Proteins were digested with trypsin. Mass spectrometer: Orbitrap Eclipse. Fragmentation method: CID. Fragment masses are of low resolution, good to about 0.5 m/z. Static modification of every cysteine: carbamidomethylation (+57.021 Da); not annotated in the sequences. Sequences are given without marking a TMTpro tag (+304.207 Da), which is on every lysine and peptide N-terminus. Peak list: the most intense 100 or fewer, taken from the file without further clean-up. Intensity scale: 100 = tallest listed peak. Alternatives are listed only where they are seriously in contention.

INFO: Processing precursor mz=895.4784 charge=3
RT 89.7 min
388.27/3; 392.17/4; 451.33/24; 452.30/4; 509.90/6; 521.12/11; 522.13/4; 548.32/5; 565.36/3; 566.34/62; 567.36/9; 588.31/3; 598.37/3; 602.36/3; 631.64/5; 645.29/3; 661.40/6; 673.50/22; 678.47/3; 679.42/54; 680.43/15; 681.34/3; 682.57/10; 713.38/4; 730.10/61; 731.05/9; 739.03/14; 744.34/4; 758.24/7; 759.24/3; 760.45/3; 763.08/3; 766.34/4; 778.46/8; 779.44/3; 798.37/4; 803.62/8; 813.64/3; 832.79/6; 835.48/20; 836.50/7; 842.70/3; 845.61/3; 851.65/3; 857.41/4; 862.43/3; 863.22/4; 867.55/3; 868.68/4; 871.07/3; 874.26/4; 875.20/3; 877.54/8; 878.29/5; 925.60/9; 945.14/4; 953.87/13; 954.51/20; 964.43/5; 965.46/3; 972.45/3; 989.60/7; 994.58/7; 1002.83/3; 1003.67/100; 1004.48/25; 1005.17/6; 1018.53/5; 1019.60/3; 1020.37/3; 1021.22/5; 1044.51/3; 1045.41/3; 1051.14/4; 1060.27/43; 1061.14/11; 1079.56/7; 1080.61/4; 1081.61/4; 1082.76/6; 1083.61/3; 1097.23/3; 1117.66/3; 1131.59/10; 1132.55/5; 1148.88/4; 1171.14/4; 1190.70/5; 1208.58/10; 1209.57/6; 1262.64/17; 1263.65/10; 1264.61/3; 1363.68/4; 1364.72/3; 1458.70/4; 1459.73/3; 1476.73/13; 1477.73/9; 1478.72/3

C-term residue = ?
Lysine (K)

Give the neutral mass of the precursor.
Multiplying (m/z − 1.00728) by 3 gives a neutral mass of 2683.413 Da.

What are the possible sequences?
{"SPLSAEELMTIEDEGVLDK": "very high, 99%"}

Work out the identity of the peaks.
b(1) = 392.17 | y(1) = 451.33 | y(1) M+1 = 452.30 | y(2)-H2O = 548.32 | y(2) = 566.34 | y(2) M+1 = 567.36 | b(3) = 602.36 | b(10)-H2O²⁺ = 673.50 | y(3) = 679.42 | y(3) M+1 = 680.43 | b(10)²⁺ = 682.57 | b(11)-H2O²⁺ = 730.10 | b(11)²⁺ = 739.03 | y(4) = 778.46 | y(4) M+1 = 779.44 | y(5) = 835.48 | y(5) M+1 = 836.50 | b(14)²⁺ = 925.60 | b(15)²⁺ or y(14)-H2O²⁺ = 953.87 | b(16)²⁺ = 1003.67 | b(7) = 1018.53 | b(7) M+1 = 1019.60 | b(17)²⁺ = 1060.27 | y(7) = 1079.56 | y(7) M+1 = 1080.61 | b(8) = 1131.59 | b(8) M+1 = 1132.55 | y(8) = 1208.58 | y(8) M+1 = 1209.57 | b(9) = 1262.64 | b(9) M+1 = 1263.65 | b(10) = 1363.68 | b(10) M+1 = 1364.72 | b(11) = 1476.73 | b(11) M+1 = 1477.73